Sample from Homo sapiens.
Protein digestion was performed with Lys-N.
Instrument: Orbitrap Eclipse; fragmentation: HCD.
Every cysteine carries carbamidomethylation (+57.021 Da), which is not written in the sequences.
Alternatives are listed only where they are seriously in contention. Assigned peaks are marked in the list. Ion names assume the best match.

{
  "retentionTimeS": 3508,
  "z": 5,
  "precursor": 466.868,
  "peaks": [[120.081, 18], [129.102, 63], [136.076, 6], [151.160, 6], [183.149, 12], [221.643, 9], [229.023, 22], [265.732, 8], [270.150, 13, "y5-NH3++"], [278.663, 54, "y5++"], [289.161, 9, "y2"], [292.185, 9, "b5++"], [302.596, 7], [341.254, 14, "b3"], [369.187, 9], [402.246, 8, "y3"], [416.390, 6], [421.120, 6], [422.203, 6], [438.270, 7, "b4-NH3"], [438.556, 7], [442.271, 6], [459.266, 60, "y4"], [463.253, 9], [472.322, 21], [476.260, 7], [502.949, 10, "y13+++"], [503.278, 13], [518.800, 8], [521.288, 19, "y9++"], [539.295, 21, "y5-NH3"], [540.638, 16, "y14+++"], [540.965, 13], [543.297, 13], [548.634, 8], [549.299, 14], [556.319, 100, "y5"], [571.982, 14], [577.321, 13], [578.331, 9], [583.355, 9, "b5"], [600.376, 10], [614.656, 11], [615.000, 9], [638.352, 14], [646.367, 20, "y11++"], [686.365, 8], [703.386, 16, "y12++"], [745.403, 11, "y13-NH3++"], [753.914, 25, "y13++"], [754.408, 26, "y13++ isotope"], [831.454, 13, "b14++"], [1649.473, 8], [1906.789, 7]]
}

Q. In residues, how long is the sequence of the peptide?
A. 20 residues long.

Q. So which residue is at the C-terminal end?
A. Asparagine, symbol N.

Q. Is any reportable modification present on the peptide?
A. No modification to report.

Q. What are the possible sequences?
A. {"KVLNQQLTNHIRDTLPGLRN": "very strong"}

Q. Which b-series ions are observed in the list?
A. b3, b5 and b14.

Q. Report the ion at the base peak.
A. The signal at m/z 556.319 is annotated y5: the last 5 residues (PGLRN), charge 1+.

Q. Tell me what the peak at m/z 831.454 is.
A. The identity of the m/z 831.454 peak is b14++: the first 14 residues (KVLNQQLTNHIRDT), charge 2+.

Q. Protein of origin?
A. Dynamin-1 (DNM1, Q05193), residues 279 to 298.